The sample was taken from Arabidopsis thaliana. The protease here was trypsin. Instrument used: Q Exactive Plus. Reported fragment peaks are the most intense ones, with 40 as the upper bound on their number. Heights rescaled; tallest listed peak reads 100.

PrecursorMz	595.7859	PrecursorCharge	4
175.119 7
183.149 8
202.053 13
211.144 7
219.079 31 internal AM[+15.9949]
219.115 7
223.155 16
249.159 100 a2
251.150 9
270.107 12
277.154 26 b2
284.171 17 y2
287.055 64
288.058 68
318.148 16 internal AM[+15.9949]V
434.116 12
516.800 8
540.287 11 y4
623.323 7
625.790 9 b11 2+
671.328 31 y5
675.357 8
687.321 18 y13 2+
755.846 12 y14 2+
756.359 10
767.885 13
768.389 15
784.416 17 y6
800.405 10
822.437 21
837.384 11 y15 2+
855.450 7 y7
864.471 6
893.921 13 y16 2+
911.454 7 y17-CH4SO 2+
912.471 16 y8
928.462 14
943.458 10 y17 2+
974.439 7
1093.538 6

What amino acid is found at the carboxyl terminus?
Lysine, symbol K.

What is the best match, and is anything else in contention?
YLAM[+15.9949]VLYHAGDM[+15.9949]AGAIMQQHK (very high)

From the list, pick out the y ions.
y2, y4, y5, y6, y7, y8, y13, y14, y15, y16 and y17.

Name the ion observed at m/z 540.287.
m/z 540.287 is assigned as y4, that is, the last 4 residues (QQHK), charge 1+.

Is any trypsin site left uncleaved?
No missed sites.